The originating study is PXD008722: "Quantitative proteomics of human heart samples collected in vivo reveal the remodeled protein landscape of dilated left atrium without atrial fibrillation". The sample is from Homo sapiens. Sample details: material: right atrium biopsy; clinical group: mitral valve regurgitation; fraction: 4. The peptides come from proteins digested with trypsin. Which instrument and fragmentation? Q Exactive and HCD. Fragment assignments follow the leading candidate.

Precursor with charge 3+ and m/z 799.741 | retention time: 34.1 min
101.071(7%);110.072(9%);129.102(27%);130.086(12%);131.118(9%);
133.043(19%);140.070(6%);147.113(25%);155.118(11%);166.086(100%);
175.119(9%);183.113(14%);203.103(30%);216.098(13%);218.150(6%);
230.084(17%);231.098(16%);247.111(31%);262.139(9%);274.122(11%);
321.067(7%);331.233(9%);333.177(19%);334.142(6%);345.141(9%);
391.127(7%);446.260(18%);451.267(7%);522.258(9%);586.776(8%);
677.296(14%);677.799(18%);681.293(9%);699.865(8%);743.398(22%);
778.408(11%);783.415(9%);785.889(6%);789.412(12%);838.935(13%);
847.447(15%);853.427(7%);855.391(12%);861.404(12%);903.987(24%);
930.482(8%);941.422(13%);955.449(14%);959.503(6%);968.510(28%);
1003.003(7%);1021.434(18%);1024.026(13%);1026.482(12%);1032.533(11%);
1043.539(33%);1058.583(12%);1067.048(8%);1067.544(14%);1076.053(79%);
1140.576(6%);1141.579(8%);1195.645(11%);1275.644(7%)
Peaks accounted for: 147.113 y1, 262.139 y2, 333.177 y3, 446.260 y4, 930.482 y8, 1058.583 y9, 1195.645 y10, 783.415 y13++, 847.447 y14++, 903.987 y15++, 968.510 y16++, 1032.533 y17++, 1076.053 y18++, 247.111 b2, 334.142 b3, 129.102 y1-H2O, 130.086 y1-NH3, 838.935 y14-NH3++, 959.503 y16-H2O++, 1067.048 y18-H2O++, 1067.544 y18-NH3++, 1140.576 y19-H2O++, 183.113 b2-CH4SO, 778.408 precursor-CH4SO+++, 216.098 SQ internal, 345.141 SQE internal, 101.071 immonium Q, 110.072 immonium H
Best candidate: VM[+15.9949]SQEIQEQLHKQQEVIADK (confident)
Mods: oxidation on M2
Elemental formula: C101H169N29O36S
Bonds covered: 13 of 19
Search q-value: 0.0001
Residues whose order the peaks leave open: V1-M2, E8-L10, Q13-V16